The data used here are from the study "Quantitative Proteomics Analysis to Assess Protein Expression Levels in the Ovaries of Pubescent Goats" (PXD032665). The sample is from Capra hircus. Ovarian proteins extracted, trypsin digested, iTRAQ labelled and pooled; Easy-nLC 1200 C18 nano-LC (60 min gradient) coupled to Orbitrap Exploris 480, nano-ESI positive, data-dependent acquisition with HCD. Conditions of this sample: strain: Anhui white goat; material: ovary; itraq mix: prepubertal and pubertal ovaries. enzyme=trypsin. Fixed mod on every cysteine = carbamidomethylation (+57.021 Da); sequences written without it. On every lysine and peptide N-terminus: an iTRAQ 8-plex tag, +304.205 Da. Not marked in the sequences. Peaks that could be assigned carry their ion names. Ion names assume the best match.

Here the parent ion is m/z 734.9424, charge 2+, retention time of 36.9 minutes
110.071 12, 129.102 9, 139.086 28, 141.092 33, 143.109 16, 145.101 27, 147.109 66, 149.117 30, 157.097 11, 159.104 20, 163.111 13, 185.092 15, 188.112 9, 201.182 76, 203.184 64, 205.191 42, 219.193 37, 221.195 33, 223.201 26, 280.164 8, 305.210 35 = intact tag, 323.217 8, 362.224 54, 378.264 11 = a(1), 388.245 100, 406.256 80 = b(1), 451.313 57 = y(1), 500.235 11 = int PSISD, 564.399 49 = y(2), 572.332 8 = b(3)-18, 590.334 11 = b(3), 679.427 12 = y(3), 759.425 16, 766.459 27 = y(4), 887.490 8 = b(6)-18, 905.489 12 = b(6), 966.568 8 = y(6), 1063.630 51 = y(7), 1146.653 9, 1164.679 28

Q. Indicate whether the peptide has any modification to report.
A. Nope.

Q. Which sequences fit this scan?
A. TPSISDLK - secure, 99%

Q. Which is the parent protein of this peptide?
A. Elongation factor G, mitochondrial (GFM1, A0A452EPF2), residues 276 to 283 (not unique: other genes encoding it, 1).

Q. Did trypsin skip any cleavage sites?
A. None.

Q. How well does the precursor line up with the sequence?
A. By calculation the m/z is 734.9452, which means an error of -3.8 ppm.

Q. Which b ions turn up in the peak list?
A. b1, b3 and b6.